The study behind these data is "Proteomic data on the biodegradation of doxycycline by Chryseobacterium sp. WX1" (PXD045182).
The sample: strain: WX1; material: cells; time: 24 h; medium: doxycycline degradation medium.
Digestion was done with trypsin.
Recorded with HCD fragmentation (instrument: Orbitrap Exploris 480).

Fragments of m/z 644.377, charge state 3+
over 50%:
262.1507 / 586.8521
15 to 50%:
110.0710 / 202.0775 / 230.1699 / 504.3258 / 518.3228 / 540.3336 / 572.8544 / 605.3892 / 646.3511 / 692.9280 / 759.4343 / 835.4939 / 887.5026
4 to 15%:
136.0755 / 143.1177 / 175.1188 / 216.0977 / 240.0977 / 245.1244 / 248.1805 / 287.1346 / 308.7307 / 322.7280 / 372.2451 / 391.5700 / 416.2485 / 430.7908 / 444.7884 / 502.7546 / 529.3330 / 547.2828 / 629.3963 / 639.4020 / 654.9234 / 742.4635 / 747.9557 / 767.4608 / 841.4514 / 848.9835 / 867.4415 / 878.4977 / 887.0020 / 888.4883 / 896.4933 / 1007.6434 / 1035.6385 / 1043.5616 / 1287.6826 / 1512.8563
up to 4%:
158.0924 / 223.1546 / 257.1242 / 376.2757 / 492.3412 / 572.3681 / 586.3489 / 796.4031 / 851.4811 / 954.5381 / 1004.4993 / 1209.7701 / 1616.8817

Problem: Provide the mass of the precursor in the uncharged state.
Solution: 1930.109 Da. Working: subtract the proton mass 1.00728 from the m/z, then multiply by 3.

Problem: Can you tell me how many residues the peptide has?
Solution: The peptide is 13 residues long.

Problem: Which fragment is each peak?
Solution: immonium H = 110.0710; y1-NH3 = 158.0924; y1 = 175.1188; y4-NH3 2+ = 216.0977; cleaved tag = 230.1699; y2-NH3 = 245.1244; y2 = 262.1507; b2 2+ = 322.7280; b4 2+ = 444.7884; b5 2+ = 518.3228; y5 = 547.2828; b6 2+ = 586.8521; y6 = 646.3511; b8 2+ = 692.9280; b9 2+ = 742.4635; y7 = 759.4343; b11 2+ = 835.4939; y8 = 896.4933; a5 = 1007.6434; b5 = 1035.6385; y9 = 1043.5616; y11 = 1287.6826

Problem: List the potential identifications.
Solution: (tmt)-GK(tmt)PFFHIVVADSR (0.90)

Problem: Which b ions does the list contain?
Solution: b2, b4, b5, b6, b8, b9 and b11.

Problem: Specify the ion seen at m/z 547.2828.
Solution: Identity of m/z 547.2828: y5 - the last 5 residues (VADSR), charge 1+.

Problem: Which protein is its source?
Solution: Small ribosomal subunit protein bS16 (rpsP, A0A1Z3W3Z2, Chryseobacterium indologenes), residues 14 to 26.